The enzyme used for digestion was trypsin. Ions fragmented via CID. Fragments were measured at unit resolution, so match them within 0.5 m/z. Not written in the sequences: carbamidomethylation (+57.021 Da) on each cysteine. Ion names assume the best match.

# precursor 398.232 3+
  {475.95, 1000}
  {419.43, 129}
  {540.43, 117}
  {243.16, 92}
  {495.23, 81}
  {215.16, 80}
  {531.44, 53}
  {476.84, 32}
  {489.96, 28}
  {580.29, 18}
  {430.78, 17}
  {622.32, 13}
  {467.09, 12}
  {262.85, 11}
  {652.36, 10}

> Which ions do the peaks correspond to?
419.43: y8^2+; 475.95: y9^2+; 540.43: y10^2+; 243.16: b2; 531.44: y10-H2O^2+; 215.16: a2

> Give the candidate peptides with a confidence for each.
#1 LELGQGAHIVR, secure

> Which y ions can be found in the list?
y8, y9 and y10.